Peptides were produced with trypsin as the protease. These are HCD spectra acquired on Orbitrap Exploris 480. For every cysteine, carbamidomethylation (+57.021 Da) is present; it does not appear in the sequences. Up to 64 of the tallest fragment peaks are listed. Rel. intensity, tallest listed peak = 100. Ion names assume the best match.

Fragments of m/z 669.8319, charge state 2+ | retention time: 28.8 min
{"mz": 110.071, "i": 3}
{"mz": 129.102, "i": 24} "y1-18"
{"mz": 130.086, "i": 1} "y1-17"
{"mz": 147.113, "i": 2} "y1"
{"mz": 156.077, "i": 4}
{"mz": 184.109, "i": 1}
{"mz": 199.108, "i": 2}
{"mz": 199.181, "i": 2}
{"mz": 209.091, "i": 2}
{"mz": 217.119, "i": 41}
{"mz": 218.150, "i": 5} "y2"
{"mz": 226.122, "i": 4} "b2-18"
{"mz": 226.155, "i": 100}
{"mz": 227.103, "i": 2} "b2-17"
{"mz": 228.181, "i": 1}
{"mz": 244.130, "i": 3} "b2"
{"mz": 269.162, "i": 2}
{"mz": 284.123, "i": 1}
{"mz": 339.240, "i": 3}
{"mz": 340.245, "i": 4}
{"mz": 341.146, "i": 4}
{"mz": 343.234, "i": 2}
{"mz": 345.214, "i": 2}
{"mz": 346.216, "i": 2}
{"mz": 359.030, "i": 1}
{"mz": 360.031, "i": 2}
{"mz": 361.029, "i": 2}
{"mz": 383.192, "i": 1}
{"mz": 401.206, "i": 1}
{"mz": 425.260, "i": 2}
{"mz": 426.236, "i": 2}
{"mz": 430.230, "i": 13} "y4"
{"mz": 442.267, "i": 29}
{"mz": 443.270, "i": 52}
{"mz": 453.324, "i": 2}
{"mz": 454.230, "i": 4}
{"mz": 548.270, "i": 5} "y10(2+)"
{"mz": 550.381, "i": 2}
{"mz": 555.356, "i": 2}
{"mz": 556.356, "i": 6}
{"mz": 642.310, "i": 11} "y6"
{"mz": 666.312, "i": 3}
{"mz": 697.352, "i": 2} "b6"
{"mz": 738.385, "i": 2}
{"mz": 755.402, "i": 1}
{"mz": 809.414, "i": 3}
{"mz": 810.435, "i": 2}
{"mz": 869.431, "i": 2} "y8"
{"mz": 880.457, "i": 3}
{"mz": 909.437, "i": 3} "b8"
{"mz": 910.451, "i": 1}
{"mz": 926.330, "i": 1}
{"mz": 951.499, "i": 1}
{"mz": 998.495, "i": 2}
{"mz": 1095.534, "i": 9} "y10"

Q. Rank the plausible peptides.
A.
1. DKPENIPDPDAK (99%)

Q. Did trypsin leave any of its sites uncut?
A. There are none.

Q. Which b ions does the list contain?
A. b2, b6 and b8.